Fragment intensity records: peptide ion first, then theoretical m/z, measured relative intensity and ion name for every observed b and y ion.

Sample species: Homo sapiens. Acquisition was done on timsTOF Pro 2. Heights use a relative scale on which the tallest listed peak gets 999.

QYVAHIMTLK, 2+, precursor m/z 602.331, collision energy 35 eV
260.197 : 300 y2+
605.369 : 343 y5+
712.378 : 208 b6+
742.428 : 288 y6+
813.465 : 319 y7+
912.534 : 999 y8+
1075.597 : 638 y9+

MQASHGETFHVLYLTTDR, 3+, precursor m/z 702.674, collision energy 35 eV
492.241 : 642 y4+
563.740 : 731 b10++
605.325 : 535 y5+
613.275 : 963 b11++
669.817 : 687 b12++
751.348 : 178 b13++
768.389 : 348 y6+
881.473 : 865 y7+
888.439 : 999 y15++
923.958 : 839 y16++
980.541 : 312 y8+
987.987 : 767 y17++
989.415 : 196 b9+
1117.600 : 455 y9+

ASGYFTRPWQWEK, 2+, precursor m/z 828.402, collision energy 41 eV
462.235 : 999 y3+
526.230 : 547 b5+
590.293 : 836 y4+
783.378 : 500 b7+
873.425 : 855 y6+
1029.526 : 461 y7+
1066.510 : 519 b9+
1130.574 : 250 y8+
1194.569 : 480 b10+
1509.691 : 451 b12+

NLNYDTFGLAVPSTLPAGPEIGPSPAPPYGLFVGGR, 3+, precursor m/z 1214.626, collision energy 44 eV
232.140 : 993 y2+
289.162 : 544 y3+
505.241 : 677 b4+
531.790 : 544 y10++
535.299 : 512 y5+
567.309 : 708 y11++
615.835 : 557 y12++
620.267 : 430 b5+
705.404 : 379 y7+
707.878 : 759 y14++
721.315 : 626 b6+
736.388 : 765 y15++
792.930 : 569 y16++
868.384 : 297 b7+
868.468 : 297 y8+
905.978 : 898 y18++
925.405 : 367 b8+
934.489 : 582 y19++
965.520 : 500 y9+
1018.534 : 911 y21++
1038.489 : 474 b9+
1062.573 : 322 y10+
1075.076 : 455 y22++
1109.526 : 519 b10+
1125.599 : 525 y23++
1208.595 : 828 b11+
1217.642 : 999 y25++
1230.663 : 639 y12+
1267.176 : 538 y26++
1302.695 : 430 y27++
1305.647 : 76 b12+
1387.747 : 411 y29++
1414.748 : 285 y14+
1461.282 : 461 y30++
1471.769 : 228 y15+
1584.853 : 234 y16+
1606.811 : 322 b15+

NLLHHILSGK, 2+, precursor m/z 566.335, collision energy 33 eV
204.134 : 277 y2+
291.166 : 306 y3+
341.218 : 399 b3+
404.250 : 525 y4+
478.277 : 323 b4+
517.334 : 445 y5+
615.336 : 566 b5+
654.393 : 248 y6+
728.420 : 704 b6+
791.452 : 704 y7+
841.504 : 612 b7+
904.536 : 999 y8+
928.536 : 370 b8+
985.558 : 445 b9+

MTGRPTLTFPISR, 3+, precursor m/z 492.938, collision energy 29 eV
262.151 : 345 y2+
375.235 : 440 y3+
446.218 : 505 b4+
472.288 : 833 y4+
608.331 : 523 b11++
619.356 : 999 y5+
622.859 : 547 y11++
673.383 : 488 y12++
720.404 : 392 y6+
757.403 : 642 b7+
858.450 : 464 b8+
1005.519 : 416 b9+
1031.588 : 547 y9+

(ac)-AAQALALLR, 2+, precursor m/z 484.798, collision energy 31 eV
313.151 : 178 b3+
384.188 : 141 b4+
401.287 : 125 y3+
472.324 : 985 y4+
497.272 : 166 b5+
568.309 : 237 b6+
585.408 : 912 y5+
656.445 : 999 y6+
784.504 : 679 y7+
855.541 : 166 y8+

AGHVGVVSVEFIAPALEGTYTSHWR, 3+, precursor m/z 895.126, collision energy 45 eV
343.672 : 513 y5++
365.193 : 810 b4+
422.215 : 189 b5+
468.251 : 657 b10++
475.728 : 378 y7++
504.238 : 166 y8++
521.283 : 252 b6+
541.785 : 653 b11++
568.760 : 432 y9++
585.289 : 324 y4+
598.327 : 324 b12++
620.352 : 230 b7+
625.302 : 504 y10++
633.846 : 446 b13++
660.820 : 432 y11++
686.337 : 423 y5+
707.383 : 216 b8+
709.347 : 999 y12++
717.891 : 400 b15++
744.865 : 373 y13++
774.433 : 463 b16++
806.452 : 211 b9+
838.954 : 495 b17++
849.400 : 144 y6+
917.989 : 248 b19++
935.495 : 270 b10+
950.448 : 297 y7+
1007.469 : 288 y8+
1032.513 : 599 y18++
1082.047 : 329 y19++
1082.563 : 405 b11+
1136.512 : 248 y9+
1195.647 : 203 b12+
1209.626 : 536 y22++
1249.596 : 243 y10+
1266.684 : 419 b13+
1320.633 : 85 y11+
1417.686 : 225 y12+
1488.723 : 85 y13+
1547.858 : 405 b16+

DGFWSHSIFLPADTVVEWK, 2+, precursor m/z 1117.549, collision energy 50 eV
561.303 : 500 y4+
660.372 : 999 y5+
930.410 : 377 b8+
1044.536 : 307 y9+
1077.479 : 421 b9+
1304.688 : 324 y11+